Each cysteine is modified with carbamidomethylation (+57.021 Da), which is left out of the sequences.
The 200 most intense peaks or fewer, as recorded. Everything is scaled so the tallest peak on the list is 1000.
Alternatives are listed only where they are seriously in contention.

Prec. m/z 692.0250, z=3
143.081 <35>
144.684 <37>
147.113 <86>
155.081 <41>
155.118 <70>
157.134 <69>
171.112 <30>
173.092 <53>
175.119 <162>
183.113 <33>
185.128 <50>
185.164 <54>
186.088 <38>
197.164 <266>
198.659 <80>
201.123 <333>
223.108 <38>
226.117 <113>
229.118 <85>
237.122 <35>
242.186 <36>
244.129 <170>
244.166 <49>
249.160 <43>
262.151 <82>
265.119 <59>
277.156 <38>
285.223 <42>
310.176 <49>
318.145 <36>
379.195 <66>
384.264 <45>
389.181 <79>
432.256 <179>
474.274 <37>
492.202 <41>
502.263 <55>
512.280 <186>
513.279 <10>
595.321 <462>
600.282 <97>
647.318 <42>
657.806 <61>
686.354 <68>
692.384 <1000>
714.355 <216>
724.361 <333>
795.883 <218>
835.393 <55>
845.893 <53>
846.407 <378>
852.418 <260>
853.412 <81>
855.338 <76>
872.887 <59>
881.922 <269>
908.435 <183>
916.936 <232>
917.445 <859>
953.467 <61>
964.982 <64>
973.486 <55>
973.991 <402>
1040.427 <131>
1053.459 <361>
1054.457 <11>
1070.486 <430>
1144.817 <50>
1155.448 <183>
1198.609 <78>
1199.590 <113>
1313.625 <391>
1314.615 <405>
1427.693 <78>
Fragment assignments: y1 +R at 175.119 | y2 +S at 262.151 | y4 +GI at 432.256 | y5 +Y at 595.321 | y6 +E at 724.361 | y7 +Q at 852.418 | y8 +W[+31.9898] at 1070.486 | y10 +DK at 1313.625 | y15^2 at 916.936 | y16^2 +I at 973.486 | b2 +KI at 242.186 | b4 +AA at 384.264 | y7-NH3 at 835.393 | y8-NH3 at 1053.459 | y15-NH3^2 at 908.435 | y16-NH3^2 at 964.982 | a3 at 285.223 | precursor-NH3^3 at 686.354 | int(AAT-H2O) at 226.117 | int(AAT) at 244.129 | y8-NH3+i at 1054.457
Proposed peptide: KIAATYIDKW[+31.9898]QEYGISR
Chance of being right: 90%
Explained intensity: 34% | Backbone bonds with an ion: 11 of 16 | Source protein: Glutaminase A (SMACR_02525, A0A8S8ZQD4) | Species: Sordaria macrospora | Measured neutral mass: 2073.053 Da

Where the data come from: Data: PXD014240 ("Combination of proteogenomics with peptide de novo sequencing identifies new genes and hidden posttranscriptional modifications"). Sample species: Sordaria macrospora. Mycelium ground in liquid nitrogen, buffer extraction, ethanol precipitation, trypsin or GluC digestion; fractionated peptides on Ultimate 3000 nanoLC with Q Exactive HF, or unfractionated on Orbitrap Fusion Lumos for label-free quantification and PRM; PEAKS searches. Sample details: strain: R19027 (wild type); genotype: wild type; genome: PRJNA391581; material: mycelium; time: 7 days; medium: BMM liquid medium; method: trypsin digestion, pH 8. Digestion was done with trypsin.